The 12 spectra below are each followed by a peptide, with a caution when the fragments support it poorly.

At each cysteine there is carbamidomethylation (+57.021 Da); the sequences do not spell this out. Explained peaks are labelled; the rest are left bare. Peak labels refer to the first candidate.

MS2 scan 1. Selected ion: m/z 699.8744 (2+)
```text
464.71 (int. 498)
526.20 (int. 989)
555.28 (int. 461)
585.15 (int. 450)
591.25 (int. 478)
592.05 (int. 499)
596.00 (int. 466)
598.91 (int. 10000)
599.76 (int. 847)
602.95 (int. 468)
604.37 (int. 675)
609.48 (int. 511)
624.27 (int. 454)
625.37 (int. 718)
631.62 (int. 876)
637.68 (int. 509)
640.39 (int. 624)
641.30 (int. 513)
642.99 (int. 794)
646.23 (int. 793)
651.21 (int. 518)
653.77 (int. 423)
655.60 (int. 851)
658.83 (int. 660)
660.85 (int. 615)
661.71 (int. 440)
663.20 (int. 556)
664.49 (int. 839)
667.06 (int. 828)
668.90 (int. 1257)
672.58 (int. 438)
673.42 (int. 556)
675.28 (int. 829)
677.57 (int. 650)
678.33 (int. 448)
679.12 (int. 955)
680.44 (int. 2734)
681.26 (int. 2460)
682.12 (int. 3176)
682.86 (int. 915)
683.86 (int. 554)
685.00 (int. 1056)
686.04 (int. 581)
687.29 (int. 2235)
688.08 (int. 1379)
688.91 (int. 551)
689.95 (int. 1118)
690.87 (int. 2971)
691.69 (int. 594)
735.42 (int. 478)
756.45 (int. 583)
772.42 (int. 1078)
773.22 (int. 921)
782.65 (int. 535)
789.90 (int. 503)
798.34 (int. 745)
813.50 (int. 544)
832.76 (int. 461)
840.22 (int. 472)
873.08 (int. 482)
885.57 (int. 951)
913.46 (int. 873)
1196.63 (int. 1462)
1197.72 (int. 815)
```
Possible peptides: no peptide assigned

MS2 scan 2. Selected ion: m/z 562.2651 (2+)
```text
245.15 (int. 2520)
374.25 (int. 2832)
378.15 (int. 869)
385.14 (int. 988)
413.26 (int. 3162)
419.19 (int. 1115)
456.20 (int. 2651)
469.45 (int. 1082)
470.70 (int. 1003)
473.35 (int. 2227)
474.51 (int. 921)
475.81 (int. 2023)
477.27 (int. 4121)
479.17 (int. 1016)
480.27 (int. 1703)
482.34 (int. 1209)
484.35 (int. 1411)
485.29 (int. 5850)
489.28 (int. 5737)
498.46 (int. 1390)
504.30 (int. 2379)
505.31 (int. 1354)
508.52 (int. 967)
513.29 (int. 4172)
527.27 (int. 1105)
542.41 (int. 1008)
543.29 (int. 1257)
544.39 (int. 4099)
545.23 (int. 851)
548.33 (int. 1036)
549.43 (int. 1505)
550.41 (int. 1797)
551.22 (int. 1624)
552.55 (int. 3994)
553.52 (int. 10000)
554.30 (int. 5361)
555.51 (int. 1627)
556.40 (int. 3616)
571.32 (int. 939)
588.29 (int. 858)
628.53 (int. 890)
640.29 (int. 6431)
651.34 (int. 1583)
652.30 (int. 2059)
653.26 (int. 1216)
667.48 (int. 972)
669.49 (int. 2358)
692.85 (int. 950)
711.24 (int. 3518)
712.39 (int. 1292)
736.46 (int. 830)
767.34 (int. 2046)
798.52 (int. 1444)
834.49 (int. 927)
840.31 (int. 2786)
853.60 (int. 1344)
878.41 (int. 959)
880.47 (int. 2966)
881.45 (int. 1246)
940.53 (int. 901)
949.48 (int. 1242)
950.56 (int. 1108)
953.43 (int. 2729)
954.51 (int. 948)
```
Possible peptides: no confident match

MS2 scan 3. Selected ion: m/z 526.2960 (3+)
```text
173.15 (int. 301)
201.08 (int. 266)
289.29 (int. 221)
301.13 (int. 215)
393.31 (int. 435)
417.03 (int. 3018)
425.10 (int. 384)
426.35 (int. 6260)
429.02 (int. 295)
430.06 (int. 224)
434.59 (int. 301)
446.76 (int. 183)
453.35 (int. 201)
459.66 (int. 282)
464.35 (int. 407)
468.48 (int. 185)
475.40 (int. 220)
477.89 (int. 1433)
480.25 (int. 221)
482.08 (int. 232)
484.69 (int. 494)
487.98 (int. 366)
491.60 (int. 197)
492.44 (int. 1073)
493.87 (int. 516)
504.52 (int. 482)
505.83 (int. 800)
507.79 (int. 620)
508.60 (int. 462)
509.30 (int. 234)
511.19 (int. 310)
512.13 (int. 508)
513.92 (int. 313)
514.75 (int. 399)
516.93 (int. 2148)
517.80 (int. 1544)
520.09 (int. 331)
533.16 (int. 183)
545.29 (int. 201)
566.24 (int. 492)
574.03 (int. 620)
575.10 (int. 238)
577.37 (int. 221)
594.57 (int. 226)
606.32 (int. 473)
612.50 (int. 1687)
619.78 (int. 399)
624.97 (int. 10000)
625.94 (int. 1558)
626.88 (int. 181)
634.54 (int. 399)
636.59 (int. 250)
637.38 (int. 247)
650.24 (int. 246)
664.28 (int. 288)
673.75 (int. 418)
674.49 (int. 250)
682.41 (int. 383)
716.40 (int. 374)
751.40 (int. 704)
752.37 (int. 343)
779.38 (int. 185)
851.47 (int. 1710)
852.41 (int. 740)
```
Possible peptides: unidentified

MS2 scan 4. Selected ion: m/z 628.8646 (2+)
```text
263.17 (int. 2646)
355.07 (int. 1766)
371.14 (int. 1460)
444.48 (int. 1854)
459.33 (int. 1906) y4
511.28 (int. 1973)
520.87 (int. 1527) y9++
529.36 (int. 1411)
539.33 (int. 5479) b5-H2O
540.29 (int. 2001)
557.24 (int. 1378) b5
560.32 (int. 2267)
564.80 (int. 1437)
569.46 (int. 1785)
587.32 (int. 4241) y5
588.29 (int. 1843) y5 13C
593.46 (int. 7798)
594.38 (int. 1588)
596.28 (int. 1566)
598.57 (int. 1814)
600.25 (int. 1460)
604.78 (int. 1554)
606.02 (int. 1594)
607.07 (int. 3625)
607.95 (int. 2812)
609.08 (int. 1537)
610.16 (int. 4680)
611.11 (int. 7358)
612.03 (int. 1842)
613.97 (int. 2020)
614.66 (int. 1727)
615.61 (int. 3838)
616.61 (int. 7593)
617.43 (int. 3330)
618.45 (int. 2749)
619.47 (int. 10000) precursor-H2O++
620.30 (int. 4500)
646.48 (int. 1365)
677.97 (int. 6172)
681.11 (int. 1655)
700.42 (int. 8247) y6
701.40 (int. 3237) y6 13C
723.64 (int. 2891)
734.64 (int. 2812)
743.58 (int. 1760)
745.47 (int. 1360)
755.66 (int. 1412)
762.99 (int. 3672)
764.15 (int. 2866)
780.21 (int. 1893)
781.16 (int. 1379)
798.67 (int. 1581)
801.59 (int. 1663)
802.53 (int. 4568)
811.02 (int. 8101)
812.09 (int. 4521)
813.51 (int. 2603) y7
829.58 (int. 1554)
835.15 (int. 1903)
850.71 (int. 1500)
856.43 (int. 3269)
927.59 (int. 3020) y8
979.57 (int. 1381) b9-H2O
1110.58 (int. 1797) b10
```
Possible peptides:
* ESINIIQQALK - 99%

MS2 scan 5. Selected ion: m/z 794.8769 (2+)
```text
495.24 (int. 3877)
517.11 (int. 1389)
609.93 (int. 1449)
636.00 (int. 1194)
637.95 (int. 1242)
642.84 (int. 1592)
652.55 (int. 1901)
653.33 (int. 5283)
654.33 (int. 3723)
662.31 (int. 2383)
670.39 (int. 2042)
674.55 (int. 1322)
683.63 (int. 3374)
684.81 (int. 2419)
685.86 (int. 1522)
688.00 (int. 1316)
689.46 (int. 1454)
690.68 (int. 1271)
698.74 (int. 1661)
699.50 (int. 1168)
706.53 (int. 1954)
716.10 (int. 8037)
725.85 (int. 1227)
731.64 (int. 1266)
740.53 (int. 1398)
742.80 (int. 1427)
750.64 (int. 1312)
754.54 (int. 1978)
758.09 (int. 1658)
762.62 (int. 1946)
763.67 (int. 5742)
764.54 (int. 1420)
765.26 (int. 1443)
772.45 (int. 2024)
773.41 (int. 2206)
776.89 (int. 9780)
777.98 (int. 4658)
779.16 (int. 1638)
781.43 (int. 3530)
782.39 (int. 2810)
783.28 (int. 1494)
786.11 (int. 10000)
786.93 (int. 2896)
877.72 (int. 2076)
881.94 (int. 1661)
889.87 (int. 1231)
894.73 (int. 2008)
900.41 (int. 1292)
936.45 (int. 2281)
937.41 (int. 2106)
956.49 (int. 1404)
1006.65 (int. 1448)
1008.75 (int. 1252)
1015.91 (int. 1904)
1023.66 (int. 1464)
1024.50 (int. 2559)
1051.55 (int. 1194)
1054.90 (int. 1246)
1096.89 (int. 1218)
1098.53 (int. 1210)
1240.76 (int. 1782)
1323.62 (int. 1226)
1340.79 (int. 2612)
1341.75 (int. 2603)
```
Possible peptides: none found

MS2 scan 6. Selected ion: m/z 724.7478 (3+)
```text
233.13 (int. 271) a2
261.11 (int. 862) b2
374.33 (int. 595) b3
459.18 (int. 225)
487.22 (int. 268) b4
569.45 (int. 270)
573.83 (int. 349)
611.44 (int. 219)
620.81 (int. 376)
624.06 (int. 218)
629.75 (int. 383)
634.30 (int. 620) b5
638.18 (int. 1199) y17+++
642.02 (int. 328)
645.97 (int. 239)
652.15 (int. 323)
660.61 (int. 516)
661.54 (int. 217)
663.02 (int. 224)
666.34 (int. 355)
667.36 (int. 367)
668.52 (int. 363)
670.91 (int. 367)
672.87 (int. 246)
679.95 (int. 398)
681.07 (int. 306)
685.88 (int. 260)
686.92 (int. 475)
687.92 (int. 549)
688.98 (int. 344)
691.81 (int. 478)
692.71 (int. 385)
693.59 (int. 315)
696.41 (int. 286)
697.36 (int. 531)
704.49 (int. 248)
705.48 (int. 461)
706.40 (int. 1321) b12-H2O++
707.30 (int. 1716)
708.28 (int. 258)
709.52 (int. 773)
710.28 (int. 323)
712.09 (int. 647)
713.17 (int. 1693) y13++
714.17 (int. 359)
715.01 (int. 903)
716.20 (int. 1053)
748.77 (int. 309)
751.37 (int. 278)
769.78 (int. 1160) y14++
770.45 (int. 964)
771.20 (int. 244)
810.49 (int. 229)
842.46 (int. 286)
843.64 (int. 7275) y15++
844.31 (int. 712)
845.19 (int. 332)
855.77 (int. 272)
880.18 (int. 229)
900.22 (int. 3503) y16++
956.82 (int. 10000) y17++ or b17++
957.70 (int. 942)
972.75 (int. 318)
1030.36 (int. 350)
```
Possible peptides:
* LFLLFNPEDDKPVAIVTLK - 95%

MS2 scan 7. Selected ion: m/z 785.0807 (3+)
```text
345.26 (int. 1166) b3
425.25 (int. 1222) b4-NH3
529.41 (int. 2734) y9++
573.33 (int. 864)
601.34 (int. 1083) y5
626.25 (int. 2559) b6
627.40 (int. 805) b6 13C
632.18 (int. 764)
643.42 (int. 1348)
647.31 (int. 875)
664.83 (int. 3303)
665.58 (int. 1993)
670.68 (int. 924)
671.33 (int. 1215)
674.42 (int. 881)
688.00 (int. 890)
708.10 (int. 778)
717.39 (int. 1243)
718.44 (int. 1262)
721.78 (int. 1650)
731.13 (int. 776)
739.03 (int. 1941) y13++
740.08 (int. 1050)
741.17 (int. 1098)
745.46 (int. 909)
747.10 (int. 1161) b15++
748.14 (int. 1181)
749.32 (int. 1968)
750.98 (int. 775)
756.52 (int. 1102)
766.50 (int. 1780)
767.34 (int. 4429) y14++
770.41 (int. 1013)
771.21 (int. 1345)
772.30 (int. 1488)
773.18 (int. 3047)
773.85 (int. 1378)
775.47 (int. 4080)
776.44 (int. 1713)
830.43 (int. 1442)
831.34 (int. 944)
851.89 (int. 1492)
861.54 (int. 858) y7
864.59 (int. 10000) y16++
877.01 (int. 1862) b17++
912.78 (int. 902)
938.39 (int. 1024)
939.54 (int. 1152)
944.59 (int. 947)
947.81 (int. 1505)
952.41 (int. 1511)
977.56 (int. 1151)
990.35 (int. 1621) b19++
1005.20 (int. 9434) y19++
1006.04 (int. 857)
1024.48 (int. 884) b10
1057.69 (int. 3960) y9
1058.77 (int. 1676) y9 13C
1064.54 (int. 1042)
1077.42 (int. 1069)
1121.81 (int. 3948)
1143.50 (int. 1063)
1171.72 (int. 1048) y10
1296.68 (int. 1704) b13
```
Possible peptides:
* VNMPPSPPGFSANPVIM(+15.99)LLDLK - 90%

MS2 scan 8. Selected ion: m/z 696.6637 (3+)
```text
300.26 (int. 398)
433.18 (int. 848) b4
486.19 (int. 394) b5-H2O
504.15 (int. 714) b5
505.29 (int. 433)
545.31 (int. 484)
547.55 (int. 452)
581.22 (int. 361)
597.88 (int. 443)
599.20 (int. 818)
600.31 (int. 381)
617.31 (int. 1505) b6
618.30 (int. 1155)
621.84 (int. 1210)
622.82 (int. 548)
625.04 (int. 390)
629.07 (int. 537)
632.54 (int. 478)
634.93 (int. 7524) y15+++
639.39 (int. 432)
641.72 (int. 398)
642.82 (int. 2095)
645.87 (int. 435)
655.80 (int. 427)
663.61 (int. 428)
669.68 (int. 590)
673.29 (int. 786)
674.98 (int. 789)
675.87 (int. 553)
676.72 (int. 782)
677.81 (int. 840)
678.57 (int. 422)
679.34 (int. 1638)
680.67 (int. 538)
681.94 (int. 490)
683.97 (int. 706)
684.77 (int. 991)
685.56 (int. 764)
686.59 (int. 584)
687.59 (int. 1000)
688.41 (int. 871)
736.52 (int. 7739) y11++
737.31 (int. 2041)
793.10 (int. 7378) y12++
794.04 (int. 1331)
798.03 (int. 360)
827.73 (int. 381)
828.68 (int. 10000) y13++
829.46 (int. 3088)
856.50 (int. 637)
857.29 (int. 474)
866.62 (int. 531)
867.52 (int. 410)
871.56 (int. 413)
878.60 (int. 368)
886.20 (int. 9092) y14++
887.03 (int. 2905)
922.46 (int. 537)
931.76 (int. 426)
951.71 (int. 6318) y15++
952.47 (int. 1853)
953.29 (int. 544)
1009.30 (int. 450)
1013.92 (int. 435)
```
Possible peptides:
* ADMDALPLQELYEWEHK - 99%

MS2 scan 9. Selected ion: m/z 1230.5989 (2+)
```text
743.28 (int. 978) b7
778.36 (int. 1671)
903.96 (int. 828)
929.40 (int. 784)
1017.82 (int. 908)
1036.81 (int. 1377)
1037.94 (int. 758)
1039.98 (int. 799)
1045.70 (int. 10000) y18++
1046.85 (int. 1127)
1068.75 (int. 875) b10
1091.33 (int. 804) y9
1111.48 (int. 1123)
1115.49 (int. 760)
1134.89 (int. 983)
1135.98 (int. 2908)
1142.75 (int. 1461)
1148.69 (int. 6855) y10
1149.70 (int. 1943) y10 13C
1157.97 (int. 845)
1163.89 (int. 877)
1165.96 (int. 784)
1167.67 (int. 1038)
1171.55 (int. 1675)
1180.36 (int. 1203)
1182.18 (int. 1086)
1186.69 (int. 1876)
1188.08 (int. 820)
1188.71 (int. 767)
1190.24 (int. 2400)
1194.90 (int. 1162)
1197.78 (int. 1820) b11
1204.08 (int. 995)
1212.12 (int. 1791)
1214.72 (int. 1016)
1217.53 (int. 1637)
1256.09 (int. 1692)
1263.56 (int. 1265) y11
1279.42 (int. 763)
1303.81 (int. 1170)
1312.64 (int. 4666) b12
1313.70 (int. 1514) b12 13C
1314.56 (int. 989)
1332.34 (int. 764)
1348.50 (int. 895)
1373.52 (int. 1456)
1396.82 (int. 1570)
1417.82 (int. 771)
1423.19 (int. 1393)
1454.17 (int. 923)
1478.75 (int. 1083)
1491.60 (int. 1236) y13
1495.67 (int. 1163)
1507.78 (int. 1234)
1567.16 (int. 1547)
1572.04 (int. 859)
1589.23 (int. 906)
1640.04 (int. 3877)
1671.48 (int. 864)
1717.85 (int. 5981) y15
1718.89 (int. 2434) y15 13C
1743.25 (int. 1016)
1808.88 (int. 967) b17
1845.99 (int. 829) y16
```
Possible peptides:
* VVGDPFKPEVEDGPQVDETQFK - 90%

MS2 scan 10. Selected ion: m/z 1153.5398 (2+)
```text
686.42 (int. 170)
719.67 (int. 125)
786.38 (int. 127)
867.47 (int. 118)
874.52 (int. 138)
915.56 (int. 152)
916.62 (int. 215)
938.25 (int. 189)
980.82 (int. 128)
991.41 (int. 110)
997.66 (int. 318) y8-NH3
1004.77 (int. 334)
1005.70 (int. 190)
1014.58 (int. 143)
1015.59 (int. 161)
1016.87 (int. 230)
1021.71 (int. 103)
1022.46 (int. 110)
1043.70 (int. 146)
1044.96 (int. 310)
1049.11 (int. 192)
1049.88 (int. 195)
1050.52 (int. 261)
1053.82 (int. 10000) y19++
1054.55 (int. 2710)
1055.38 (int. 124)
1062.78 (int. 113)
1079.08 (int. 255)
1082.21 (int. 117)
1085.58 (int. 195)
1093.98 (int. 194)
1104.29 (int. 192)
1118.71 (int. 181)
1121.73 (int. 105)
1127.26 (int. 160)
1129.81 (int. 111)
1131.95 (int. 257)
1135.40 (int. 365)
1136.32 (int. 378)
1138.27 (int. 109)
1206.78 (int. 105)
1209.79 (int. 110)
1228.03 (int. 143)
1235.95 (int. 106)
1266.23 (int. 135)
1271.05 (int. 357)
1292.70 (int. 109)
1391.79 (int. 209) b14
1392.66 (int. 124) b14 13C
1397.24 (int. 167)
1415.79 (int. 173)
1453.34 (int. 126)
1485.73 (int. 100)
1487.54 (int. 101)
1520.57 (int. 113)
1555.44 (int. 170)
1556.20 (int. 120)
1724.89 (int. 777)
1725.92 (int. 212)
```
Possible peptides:
* AEPPPEAEAEEAAVEESFYIK - 90%

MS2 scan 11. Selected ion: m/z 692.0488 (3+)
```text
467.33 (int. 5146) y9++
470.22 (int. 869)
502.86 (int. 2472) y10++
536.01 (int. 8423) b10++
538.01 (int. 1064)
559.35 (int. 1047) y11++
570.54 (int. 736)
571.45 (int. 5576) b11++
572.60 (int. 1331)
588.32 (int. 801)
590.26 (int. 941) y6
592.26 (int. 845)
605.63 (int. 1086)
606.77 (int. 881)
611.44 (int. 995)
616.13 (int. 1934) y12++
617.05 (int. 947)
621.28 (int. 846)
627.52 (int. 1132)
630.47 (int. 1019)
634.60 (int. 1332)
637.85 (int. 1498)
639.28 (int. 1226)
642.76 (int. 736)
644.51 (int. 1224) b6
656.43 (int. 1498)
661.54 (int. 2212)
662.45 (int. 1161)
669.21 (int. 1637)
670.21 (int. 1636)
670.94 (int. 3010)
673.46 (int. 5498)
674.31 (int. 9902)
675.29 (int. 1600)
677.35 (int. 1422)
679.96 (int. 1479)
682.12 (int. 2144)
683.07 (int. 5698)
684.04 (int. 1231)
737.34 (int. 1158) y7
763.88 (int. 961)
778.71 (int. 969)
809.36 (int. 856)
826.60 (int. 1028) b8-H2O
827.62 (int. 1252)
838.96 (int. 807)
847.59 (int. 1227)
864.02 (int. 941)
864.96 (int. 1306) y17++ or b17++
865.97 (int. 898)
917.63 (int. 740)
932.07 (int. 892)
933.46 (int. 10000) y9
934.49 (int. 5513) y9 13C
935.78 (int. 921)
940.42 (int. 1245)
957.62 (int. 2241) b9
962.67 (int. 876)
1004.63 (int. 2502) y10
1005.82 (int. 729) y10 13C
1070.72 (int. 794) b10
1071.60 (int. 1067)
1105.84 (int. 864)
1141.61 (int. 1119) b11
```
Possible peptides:
* MTILNAISLLAPVM(+15.99)GADVTK - 90%

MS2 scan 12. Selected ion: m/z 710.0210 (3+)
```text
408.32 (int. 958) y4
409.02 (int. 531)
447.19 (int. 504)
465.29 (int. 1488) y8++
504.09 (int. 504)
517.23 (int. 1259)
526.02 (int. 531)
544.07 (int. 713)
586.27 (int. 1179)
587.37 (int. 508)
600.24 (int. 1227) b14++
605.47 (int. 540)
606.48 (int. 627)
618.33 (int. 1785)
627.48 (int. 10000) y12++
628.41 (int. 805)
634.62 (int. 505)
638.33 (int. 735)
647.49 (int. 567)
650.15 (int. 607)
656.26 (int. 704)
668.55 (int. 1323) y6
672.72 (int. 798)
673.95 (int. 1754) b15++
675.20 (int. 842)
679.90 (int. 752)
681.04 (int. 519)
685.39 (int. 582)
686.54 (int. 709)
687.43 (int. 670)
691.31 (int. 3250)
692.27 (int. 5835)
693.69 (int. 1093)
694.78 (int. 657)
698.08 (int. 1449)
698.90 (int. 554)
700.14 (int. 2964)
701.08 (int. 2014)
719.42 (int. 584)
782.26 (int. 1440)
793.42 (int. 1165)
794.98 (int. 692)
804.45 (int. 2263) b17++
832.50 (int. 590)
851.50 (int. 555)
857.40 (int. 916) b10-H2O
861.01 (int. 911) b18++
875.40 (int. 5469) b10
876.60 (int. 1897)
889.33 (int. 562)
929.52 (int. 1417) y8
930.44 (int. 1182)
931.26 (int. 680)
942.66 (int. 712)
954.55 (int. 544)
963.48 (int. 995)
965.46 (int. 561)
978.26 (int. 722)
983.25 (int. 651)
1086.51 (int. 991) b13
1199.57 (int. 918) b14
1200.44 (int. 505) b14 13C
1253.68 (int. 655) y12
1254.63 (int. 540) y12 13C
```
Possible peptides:
* GLGGSGDPAYPGGIFNFLGFGK - 90%

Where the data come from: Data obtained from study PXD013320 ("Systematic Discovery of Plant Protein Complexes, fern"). Taxon: Ceratopteris richardii. Native protein complexes of fern (Ceratopteris richardii) frond extract were separated by size exclusion chromatography to profile co-fractionating proteins. Runs are consecutive fractions of a single separation, with no treatment comparison. Digestion of the proteins employed trypsin. Analysis was carried out on Orbitrap Fusion. Fragments were measured at unit resolution, so match them within 0.5 m/z.